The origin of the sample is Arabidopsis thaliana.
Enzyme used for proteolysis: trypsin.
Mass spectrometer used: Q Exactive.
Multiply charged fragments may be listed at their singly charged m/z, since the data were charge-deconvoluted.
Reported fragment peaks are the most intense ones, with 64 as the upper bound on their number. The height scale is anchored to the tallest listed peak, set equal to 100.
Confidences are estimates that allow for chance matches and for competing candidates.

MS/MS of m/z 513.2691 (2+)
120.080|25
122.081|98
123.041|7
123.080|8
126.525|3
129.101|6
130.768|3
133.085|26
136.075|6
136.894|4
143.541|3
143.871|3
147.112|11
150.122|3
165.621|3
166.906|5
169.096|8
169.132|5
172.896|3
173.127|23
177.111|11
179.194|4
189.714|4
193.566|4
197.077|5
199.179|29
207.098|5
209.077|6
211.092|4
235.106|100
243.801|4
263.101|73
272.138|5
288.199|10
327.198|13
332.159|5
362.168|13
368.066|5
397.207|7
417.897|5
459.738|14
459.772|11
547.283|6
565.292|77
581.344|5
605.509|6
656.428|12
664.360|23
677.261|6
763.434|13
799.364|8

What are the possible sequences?
DFVVPAYSK
Probability: 99%

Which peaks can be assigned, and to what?
- imm F, 120.080
- y1-H2O+, 129.101
- imm Y, 136.075
- y1+, 147.112
- PA internal, 169.096
- a2+, 235.106
- b2+, 263.101
- PAY internal, 332.159
- b3+, 362.168
- y3+, 397.207
- y5-H2O+, 547.283
- y5+, 565.292
- y6+, 664.360
- y7+, 763.434